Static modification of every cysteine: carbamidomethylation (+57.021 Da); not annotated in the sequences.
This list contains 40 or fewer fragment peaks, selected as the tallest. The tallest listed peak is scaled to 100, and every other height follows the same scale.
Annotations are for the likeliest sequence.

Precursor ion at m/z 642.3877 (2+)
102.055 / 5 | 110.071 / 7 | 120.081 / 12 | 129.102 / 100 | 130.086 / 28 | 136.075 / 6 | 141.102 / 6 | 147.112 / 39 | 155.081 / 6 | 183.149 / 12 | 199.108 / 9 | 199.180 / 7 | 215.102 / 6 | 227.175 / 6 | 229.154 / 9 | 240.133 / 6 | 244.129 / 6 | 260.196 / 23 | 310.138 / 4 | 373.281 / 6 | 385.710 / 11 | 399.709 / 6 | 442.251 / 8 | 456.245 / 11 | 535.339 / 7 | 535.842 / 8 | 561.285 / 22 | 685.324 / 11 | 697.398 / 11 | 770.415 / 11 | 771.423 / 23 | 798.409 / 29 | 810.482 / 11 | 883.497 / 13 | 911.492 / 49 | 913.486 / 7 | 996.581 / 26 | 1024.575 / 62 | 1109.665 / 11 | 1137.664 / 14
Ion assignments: 102.055 (imm E); 129.102 (y1-H2O); 130.086 (y1-NH3); 147.112 (y1); 199.180 (int. LL-CO); 215.102 (b2); 227.175 (int. LL); 260.196 (y2); 373.281 (y3); 399.709 (b7 2+); 456.245 (b8 2+); 535.339 (y9 2+); 535.842 (y9 2+ isotope); 685.324 (b6); 770.415 (a7); 798.409 (b7); 883.497 (a8); 911.492 (b8); 996.581 (a9); 1024.575 (b9); 1109.665 (a10); 1137.664 (b10)
Best candidate: VDAERNLLLIK
Assignment confidence: almost certain
Mods: none; Formula: C57H102N16O17; Theoretical neutral mass: 1282.7609 Da; Precursor error: -0.0 ppm; Protein match: Large ribosomal subunit protein uL3 (rplC, P42920); Position in protein: 179-189

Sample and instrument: Sample from Bacillus subtilis subsp. subtilis str. 168. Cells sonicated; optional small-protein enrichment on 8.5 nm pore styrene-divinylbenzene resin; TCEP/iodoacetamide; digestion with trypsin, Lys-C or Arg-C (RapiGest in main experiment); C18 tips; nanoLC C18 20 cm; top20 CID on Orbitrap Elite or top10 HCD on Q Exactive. Conditions of this sample: strain: 168 trp+; material: cells (intracellular proteins); extract: Lys-C digest; method: Q Exactive, HCD. Digestion protease: trypsin. MS/MS fragmentation: HCD.